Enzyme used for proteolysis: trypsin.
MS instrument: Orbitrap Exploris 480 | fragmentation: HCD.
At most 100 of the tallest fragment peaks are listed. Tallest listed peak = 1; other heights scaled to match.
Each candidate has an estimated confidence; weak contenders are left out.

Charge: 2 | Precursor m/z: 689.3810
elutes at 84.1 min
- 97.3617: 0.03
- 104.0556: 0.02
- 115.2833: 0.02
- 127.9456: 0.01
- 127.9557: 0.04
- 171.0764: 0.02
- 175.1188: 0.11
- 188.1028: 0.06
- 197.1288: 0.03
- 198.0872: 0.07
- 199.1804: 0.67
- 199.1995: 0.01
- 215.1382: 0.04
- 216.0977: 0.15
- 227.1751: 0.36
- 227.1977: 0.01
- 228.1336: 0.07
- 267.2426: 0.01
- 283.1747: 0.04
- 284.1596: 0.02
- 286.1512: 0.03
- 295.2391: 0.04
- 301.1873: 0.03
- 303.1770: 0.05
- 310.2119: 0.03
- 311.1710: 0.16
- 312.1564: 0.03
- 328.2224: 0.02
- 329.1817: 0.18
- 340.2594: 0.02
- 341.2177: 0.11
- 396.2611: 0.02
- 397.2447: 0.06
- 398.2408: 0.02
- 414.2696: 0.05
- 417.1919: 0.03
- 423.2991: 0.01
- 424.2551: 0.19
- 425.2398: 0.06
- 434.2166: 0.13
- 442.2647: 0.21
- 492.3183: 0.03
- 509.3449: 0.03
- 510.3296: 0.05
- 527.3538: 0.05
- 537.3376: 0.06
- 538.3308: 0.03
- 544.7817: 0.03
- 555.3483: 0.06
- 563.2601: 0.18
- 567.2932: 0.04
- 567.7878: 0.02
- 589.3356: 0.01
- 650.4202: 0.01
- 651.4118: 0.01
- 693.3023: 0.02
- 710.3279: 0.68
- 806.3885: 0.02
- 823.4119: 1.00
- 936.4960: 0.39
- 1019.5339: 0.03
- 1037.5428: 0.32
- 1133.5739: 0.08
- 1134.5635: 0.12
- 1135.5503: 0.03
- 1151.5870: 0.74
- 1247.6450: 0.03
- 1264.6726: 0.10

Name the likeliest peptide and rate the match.
ILNTLLFEMQR - 0.99

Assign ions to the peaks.
823.4119: y6, 1151.5870: y9, 710.3279: y5, 199.1804: a2, 936.4960: y7, 227.1751: b2, 1037.5428: y8, 442.2647: b4, 424.2551: b4-H2O, 563.2601: y4, 329.1817: internal-LNT, 311.1710: internal-LNT-H2O, 216.0977: internal-NT, 434.2166: y3, 1134.5635: y9-NH3, 175.1188: y1, 341.2177: b3, 1264.6726: y10, 1133.5739: y9-H2O, 228.1336: internal-LN, 198.0872: internal-NT-H2O, 537.3376: b5-H2O, 188.1028: internal-NT-CO, 555.3483: b5, 425.2398: b4-NH3, 303.1770: y2, 527.3538: a5, 414.2696: a4, 215.1382: internal-TL, 567.2932: y9-H2O^2, 286.1512: y2-NH3, 417.1919: y3-NH3, 1247.6450: y10-NH3, 310.2119: internal-TLL-H2O, 1019.5339: y8-H2O, 197.1288: internal-TL-H2O, 328.2224: internal-TLL, 693.3023: y5-NH3, 806.3885: y6-NH3, 567.7878: y9-NH3^2, 651.4118: b6-NH3, 650.4202: b6-H2O

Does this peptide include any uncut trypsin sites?
Zero.

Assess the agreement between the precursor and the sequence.
The calculated m/z comes out at 689.3816, for an error of -0.8 ppm.